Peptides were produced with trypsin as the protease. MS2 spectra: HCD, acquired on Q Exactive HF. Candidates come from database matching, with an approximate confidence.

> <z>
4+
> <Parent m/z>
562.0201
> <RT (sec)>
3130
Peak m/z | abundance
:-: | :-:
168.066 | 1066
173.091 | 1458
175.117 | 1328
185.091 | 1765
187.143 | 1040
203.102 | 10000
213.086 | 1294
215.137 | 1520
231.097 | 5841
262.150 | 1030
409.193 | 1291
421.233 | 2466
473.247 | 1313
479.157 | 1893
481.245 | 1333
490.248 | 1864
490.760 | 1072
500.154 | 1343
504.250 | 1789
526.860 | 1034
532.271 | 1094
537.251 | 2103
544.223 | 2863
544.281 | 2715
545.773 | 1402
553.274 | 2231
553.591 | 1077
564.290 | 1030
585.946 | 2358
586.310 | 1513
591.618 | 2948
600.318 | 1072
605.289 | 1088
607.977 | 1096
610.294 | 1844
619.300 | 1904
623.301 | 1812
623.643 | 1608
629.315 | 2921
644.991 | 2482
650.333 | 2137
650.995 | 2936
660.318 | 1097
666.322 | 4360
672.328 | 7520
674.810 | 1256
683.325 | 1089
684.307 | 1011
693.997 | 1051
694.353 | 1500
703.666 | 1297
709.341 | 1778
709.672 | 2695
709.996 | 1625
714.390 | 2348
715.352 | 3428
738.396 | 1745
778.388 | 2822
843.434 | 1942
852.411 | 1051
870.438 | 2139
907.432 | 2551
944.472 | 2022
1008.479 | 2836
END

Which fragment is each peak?
y1 +R at 175.117 | y2 +S at 262.150 | y3 +M(ox) at 409.193 | y4 +Q at 537.251 | y5 +L at 650.333 | y6 +Q at 778.388 | y7 +E at 907.432 | y8 +T at 1008.479 | y14^3+ at 553.274 | y15^3+ +N(deam) at 591.618 | y16^3+ +L at 629.315 | y17^3+ +E at 672.328 | y18^3+ +E at 715.352 | b2 +TE at 231.097 | b11^2+ at 619.300 | y4-CH4SO at 473.247 | y6-CH4SO at 714.390 | y7-CH4SO at 843.434 | b2-H2O at 213.086 | b11-H2O^2+ at 610.294 | a2 at 203.102

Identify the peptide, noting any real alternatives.
TEELN(deam)REVAGHTEQLQM(ox)SR
Confidence: 0.85

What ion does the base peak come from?
m/z 203.102, ion a2, the first 2 residues (TE), charge 1+, minus CO.

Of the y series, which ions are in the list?
y1, y2, y3, y4, y5, y6, y7, y8, y14, y15, y16, y17 and y18.

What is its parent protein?
Keratin, type I cytoskeletal 19 (KRT19, P08727), residues 275 to 293.

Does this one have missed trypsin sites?
1, namely after R6.